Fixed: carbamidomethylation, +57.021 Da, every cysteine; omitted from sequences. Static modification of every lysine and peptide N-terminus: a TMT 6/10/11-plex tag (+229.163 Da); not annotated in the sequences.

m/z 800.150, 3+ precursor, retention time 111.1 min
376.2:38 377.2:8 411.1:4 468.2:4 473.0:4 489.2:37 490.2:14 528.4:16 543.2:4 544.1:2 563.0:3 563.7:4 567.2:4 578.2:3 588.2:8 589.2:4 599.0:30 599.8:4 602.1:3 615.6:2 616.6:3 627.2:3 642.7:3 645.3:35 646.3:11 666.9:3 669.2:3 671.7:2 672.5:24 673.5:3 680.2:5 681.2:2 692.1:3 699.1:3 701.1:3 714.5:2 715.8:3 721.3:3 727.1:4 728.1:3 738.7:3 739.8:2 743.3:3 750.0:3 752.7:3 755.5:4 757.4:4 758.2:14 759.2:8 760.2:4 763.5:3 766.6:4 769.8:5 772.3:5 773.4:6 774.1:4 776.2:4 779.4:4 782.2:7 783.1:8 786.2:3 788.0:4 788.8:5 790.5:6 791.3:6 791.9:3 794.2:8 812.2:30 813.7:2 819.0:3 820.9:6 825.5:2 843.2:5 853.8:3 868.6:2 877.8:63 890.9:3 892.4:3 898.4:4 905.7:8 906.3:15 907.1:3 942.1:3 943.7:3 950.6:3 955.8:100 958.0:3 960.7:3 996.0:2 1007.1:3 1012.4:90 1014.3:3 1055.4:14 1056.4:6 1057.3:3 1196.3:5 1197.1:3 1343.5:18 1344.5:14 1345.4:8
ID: LSIPDLQEAFPSLLGVLK
Match confidence: 0.99
PTMs: only the fixed ones
Chemical formula: C107[13C]8H190N22[15N]2O30
Calculated mass: 2397.4289 Da
Matched intensity: 68%
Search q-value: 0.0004
Source protein: Protein DOP1B (Dop1b, Q3UHQ6)
Organism: Mus musculus
Fragment matches:
mz,ion
955.8,b16++
1012.4,b17++
877.8,b14++
376.2,y1
489.2,y2
645.3,y4
599.0,b9++
812.2,b13-H2O++ or b13-NH3++
672.5,b10++
1343.5,b10
528.4,y8++
906.3,b15++
1055.4,y8
490.2,y2 iso1
1344.5,b10 iso1
758.2,y5
646.3,y4 iso1
377.2,y1 iso1
588.2,y3
759.2,y5 iso1
1056.4,y8 iso1
589.2,y3 iso1
543.2,b3

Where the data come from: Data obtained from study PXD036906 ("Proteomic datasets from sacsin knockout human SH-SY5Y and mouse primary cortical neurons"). This one is from Mus musculus. Digestion was done with trypsin. Peptides were fragmented with CID. Fragment tolerance: 0.5 m/z.